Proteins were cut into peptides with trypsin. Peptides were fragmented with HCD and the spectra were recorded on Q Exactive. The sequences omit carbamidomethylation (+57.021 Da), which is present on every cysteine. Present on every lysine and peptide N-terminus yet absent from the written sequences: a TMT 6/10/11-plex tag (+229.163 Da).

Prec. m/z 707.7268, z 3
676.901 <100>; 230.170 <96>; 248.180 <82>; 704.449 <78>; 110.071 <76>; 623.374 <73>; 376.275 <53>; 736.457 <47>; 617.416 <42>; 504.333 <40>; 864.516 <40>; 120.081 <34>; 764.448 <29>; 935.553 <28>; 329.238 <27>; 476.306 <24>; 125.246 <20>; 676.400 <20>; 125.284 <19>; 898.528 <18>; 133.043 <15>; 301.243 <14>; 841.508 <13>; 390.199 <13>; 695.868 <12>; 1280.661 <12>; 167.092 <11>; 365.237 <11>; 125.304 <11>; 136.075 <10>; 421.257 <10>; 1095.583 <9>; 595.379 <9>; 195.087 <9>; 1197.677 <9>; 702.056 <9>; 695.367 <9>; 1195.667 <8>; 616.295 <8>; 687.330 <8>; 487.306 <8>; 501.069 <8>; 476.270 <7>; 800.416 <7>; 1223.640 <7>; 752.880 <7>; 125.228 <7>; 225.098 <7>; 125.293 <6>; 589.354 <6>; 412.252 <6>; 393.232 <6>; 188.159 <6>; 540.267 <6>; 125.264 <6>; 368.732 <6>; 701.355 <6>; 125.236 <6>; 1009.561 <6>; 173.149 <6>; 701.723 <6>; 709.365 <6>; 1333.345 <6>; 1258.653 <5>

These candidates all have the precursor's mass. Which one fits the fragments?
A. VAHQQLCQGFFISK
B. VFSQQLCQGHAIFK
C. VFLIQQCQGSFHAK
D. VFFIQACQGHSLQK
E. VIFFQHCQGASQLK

Result: D, VFFIQACQGHSLQK.

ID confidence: secure
Annotated peaks: 110.071 immonium H; 120.081 immonium F; 133.043 immonium C(cam); 167.092 int(GH-28); 195.087 int(GH); 225.098 int(HS); 230.170 tag ion; 301.243 a1; 329.238 b1; 376.275 y1; 412.252 y5-18^2; 421.257 y5^2; 476.306 b2; 487.306 y2-17; 504.333 y2; 595.379 a3; 617.416 y3; 623.374 b3; 701.723 precursor-18^3; 702.056 precursor-17^3; 704.449 y4; 709.365 b10^2; 736.457 b4; 752.880 b11^2; 800.416 b12-18^2; 841.508 y5; 864.516 b5; 898.528 y6; 935.553 b6; 1009.561 y7-17; 1095.583 b7; 1223.640 b8; 1280.661 b9